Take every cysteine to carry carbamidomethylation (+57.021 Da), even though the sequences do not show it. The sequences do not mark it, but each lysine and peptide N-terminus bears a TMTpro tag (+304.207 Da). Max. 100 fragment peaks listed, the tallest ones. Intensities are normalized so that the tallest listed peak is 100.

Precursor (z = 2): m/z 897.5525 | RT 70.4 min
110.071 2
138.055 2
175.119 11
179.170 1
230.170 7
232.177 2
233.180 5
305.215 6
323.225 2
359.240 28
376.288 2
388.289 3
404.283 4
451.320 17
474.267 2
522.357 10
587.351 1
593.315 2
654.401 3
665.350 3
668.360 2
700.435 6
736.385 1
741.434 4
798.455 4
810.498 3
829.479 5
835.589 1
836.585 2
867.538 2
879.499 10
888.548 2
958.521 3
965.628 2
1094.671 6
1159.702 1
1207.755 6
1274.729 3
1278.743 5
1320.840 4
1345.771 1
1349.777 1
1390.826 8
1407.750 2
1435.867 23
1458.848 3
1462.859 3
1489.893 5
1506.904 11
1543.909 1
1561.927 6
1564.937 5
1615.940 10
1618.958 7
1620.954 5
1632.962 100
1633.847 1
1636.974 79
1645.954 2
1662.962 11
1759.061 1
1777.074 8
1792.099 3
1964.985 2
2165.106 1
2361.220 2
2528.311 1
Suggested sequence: VKEEIIDAIR
Probability correct: 0.99
Other possibilities: -
Mods: only the fixed ones; Precursor error: -0.2 ppm; Backbone bonds with an ion: 9 of 9; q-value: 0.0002; Precursor neutral mass: 1793.090 Da; Order not fixed by the main ion series: none
Fragment annotation: 359.240 is y_3; 1435.867 is b_7; 175.119 is y_1; 1506.904 is b_8; 1390.826 is y_9; 1094.671 is b_4; 1207.755 is b_5; 700.435 is y_6; 305.215 is tag ion; 829.479 is y_7; 1320.840 is b_6; 404.283 is b_1; 958.521 is y_8; 810.498 is b_9++; 965.628 is b_3; 836.585 is b_2; 888.548 is parent-H2O++; 474.267 is y_4; 376.288 is a_1; 587.351 is y_5

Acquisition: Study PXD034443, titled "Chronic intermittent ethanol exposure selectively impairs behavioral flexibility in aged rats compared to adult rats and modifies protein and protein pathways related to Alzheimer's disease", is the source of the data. Species: Rattus norvegicus. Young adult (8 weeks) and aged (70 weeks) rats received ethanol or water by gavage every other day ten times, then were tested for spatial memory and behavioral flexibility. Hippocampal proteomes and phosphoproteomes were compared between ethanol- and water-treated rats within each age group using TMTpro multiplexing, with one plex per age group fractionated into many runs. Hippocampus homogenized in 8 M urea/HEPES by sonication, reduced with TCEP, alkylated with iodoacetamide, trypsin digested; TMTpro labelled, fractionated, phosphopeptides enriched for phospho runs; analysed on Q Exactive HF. Recorded for this sample: material: hippocampus; time: aged (70 weeks old at start); tmt mix: ethanol gavage and water gavage rats; fraction: 4. Digestion enzyme: trypsin. Which instrument? Q Exactive HF.